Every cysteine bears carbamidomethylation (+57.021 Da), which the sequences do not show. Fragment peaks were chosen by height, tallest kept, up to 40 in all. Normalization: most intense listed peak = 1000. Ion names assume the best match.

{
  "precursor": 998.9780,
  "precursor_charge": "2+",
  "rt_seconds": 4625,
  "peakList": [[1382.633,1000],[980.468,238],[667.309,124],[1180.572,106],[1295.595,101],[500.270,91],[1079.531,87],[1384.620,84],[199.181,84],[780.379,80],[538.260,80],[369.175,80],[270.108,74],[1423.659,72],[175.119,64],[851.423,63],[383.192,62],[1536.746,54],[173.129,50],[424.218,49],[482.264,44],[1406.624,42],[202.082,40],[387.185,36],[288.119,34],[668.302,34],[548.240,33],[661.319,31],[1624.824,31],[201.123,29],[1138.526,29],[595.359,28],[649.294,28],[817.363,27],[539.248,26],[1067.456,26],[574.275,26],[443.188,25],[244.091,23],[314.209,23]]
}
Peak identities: b2 (202.082) | y3 (424.218) | b5-H2O (443.188) | y4 (538.260) | b6 (574.275) | y5-H2O (649.294) | y5 (667.309) | y6 (780.379) | b8 (817.363) | y7 (851.423) | y8 (980.468) | y9 (1079.531) | y10 (1180.572) | y11 (1295.595) | y12-NH3 (1406.624) | y12 (1423.659) | y13 (1536.746)
Candidate: NSTGTLQDTVEALENNYK 99%
Mods: none; Formula: C83H133N23O34; Precursor mass error: +1.5 ppm; Cleavages seen: 12 of 17; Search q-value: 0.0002; Taxon: Drosophila melanogaster

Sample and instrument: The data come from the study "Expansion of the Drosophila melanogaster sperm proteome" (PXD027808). Taxonomy: Drosophila melanogaster. Conditions of this sample: strain: w1118; material: sperm from seminal vesicles; time: 7 days old; medium: cornmeal medium. Digestion: trypsin. MS/MS acquired on Q Exactive.